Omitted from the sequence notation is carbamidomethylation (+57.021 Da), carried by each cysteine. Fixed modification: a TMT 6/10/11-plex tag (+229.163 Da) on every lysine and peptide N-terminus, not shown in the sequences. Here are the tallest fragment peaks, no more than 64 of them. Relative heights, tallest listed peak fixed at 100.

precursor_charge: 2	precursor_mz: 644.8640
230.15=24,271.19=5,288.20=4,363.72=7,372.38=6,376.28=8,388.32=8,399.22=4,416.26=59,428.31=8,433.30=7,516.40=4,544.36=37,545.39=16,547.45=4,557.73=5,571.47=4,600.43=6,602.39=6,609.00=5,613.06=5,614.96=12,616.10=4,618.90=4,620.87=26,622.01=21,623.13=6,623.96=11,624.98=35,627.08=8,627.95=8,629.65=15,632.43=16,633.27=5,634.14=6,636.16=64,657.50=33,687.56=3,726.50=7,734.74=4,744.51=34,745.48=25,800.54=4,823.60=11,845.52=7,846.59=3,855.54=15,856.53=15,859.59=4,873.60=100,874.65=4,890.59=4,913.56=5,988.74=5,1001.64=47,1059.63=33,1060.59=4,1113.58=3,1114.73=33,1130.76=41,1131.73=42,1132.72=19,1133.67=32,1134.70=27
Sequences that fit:
1. WQLSEQLR, 0.99
Molecular formula: C55[13C]4H94N15[15N]O16
Precursor mass error: -0.3 ppm
Bonds covered: 6 of 7
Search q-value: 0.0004
Protein match: Rho GTPase-activating protein 4 (ARHGAP4, P98171)
Location: 26-33
Protein's organism: Homo sapiens
Order not shown by the fragments: E5-Q6
Marked peaks: 288.20 y2; 545.39 y4; 632.43 y5; 745.48 y6; 873.60 y7; 544.36 b2; 657.50 b3; 744.51 b4; 1001.64 b6; 1114.73 b7; 271.19 y2-NH3; 399.22 y3-NH3; 726.50 b4-H2O; 388.32 a1; 516.40 a2; 845.52 a5; 416.26 y3 or b1; 855.54 b5-H2O or y7-H2O; 856.53 b5-NH3 or y7-NH3; 636.16 precursor-H2O++; 633.27 y5 13C; 874.65 y7 13C

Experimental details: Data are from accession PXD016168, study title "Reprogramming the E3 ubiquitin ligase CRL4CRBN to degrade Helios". The biological material was derived from Homo sapiens. The sample: run type: fraction series; strain: Jurkat; material: cells; health: T-cell acute lymphoblastic leukemia cell line; time: 4 hours; tmt channels: vehicle (DMSO) x3, ALV1 1 µM, ALV2 1 µM; fraction: 19. The proteins underwent trypsin digestion. These are CID spectra acquired on Orbitrap Fusion Lumos. Expect fragment mass errors of up to 0.5 m/z.